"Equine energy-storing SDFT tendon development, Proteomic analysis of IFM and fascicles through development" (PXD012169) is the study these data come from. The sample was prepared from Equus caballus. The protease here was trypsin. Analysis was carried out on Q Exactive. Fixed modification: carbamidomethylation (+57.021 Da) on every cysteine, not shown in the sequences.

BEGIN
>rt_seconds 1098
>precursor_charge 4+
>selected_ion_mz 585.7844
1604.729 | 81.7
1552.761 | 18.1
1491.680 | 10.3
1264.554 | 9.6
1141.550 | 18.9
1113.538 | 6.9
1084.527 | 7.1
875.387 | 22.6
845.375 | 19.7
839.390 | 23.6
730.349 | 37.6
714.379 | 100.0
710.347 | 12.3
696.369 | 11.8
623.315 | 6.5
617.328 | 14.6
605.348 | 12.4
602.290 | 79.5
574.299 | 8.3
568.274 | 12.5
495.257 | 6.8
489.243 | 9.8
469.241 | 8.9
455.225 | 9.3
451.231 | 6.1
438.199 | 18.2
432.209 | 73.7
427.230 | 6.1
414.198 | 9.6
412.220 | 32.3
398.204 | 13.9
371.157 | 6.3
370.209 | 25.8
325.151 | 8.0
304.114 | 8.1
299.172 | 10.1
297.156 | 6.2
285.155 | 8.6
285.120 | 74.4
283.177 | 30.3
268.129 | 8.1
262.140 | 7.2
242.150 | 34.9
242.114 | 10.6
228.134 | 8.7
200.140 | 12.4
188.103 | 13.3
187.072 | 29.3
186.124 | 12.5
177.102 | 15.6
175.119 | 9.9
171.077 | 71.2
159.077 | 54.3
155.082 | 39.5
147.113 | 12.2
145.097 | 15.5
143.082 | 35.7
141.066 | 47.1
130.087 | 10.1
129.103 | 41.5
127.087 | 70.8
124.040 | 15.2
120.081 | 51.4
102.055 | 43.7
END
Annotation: nothing assigned
Suggested sequence: no confident match
Measured neutral mass: 2339.108 Da